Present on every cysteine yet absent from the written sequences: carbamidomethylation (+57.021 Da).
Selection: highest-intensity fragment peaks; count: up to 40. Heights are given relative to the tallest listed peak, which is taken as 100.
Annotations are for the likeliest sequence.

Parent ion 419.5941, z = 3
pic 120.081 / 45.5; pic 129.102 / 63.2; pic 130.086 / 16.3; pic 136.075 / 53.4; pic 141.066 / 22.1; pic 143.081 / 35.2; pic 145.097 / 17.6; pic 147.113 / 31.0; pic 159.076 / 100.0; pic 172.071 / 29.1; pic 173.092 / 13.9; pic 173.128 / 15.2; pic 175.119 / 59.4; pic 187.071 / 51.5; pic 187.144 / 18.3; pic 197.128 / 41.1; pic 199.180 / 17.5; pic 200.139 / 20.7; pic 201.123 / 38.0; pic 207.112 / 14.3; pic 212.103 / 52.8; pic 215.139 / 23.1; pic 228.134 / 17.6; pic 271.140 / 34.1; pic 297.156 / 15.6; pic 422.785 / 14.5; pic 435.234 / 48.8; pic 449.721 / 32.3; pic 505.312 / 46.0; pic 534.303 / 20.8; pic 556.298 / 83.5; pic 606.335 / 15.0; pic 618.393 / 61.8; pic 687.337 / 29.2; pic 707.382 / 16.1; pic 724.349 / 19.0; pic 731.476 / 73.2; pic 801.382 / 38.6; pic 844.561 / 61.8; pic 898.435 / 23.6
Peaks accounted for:
175.119	y1 +R
505.312	y4 +TTK
618.393	y5 +I
731.476	y6 +L
844.561	y7 +I
422.785	y7(2+)
143.081	b2 +AA
271.140	internal NGV
Match: AANGVILITTKR, fairly confident, 85%; else AANGVIIITTKR, doubtful, 15%
These differ only by I and L, which have the same mass.
Modified residues: none; Formula: C55H101N17O16; Precursor mass error: -0.6 ppm; Cleavages seen: 6 of 11; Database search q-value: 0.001; Neutral mass: 1255.760 Da; Residues whose order the peaks leave open: N3-V5, T9-K11

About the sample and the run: Protease for the digest: trypsin. MS2 spectra: HCD, acquired on Q Exactive HF.